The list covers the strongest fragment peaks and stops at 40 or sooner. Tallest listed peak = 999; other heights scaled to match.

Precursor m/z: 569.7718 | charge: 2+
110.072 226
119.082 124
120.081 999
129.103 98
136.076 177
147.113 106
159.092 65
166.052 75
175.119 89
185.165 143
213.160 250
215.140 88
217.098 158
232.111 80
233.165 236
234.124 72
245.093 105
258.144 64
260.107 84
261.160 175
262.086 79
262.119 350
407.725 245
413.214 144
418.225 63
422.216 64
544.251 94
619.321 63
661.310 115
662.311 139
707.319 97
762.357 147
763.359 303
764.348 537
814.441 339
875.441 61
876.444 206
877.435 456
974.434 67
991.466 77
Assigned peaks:
147.113 → y1
413.214 → y3
544.251 → y4
707.319 → y5
764.348 → y6
991.466 → y8
262.119 → b2
129.103 → y1-H2O
258.144 → y2-H2O
245.093 → b2-NH3
234.124 → a2
110.072 → imm. H
120.081 → imm. F
136.076 → imm. Y
Candidate sequences: {"FNLGYMHEK": "high"}
Modifications: none | Theoretical neutral mass: 1137.5277 Da | Matched intensity: 45% | Backbone bonds with an ion: 7 of 8 | Neutral mass: 1137.529 Da | Cleavage: one end was not made by the enzyme | Order taken from the database: H7-E8

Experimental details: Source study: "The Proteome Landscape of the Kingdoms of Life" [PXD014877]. The enzyme used for digestion was trypsin. Instrument: Q Exactive, HCD.